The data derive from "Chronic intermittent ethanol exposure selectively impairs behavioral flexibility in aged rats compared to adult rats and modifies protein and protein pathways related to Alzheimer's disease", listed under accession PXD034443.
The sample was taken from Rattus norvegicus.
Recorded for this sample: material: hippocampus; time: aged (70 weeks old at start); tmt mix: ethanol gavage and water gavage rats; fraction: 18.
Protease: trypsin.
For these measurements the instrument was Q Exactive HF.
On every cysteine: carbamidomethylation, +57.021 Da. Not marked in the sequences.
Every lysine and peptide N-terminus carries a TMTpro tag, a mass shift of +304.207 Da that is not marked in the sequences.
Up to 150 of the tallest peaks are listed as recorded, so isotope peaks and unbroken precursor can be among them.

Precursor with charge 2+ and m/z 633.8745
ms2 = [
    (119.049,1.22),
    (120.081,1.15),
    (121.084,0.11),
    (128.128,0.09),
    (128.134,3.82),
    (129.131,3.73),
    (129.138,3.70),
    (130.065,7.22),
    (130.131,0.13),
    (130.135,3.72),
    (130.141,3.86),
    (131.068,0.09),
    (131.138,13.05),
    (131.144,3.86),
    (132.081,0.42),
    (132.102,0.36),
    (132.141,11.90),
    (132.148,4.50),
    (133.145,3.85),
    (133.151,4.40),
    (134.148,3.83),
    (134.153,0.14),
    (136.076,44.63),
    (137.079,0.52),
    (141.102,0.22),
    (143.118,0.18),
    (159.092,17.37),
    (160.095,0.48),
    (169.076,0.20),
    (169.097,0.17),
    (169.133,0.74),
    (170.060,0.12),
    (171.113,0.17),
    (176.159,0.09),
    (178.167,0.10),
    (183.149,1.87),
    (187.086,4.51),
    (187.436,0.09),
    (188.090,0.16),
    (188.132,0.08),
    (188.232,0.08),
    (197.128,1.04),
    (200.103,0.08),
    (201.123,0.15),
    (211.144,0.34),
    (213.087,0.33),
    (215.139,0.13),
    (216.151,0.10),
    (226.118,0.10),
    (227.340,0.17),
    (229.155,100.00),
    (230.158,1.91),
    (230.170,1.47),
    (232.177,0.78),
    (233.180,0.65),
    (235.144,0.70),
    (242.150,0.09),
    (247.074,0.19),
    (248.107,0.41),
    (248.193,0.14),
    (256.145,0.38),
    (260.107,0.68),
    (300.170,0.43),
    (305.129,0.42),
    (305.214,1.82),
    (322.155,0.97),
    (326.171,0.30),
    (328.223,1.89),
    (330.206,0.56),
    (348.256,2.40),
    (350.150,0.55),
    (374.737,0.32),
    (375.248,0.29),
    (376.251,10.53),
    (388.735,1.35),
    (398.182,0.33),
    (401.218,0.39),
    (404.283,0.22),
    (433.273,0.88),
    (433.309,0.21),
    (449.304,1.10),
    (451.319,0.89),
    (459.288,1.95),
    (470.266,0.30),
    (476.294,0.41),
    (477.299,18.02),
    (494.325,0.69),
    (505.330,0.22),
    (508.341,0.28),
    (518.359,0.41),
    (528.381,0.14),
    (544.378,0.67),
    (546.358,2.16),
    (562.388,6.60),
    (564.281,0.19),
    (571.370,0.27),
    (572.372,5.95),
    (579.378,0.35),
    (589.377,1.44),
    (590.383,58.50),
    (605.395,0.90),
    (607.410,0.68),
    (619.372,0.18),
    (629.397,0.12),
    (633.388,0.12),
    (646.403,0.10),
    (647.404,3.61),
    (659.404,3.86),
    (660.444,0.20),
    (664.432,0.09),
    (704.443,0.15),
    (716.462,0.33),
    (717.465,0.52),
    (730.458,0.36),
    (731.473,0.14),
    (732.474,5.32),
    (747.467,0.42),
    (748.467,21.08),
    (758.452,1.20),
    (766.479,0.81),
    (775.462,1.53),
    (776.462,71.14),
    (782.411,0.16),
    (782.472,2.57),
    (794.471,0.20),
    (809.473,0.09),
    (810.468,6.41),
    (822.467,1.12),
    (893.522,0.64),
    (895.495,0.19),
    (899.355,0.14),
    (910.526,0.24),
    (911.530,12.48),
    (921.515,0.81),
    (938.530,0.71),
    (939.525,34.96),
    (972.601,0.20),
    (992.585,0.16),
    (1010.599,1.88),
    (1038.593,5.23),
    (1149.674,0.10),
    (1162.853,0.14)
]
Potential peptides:
* ATLWYVPL | confident, 99%
Chemical formula: C57[13C]7H96N10[15N]2O14
Intensity explained: 87%
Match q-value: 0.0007
Protein match: Cytosolic acyl coenzyme A thioester hydrolase (Acot7, Q64559)
Protein's organism: Rattus norvegicus
Neutral mass: 1265.734 Da
Peptide ends: one end was not made by the enzyme
Stretches of unproven order: P7-L8
Ion assignments:
128.128 reporter
128.134 reporter
129.131 reporter
129.138 reporter
130.131 reporter
130.135 reporter
130.141 reporter
131.138 reporter
131.144 reporter
132.141 reporter
132.148 reporter
133.145 reporter
133.151 reporter
134.148 reporter
134.153 reporter
136.076 imm Y
137.079 imm Y M+1
159.092 imm W
160.095 imm W M+1
169.133 internal-VP-CO
197.128 internal-VP
211.144 y2-H2O
215.139 internal-TL
229.155 y2
230.158 y2 M+1
300.170 internal-LW
305.214 cleaved tag
322.155 internal-WY-CO
328.223 y3
348.256 a1
350.150 internal-WY
376.251 b1
401.218 internal-TLW
449.304 a2
459.288 b2-H2O
477.299 b2
562.388 a3
564.281 internal-TLWY
572.372 b3-H2O
590.383 b3
748.467 a4
758.452 b4-H2O
776.462 b4
911.530 a5
921.515 b5-H2O
939.525 b5
1010.599 a6
1038.593 b6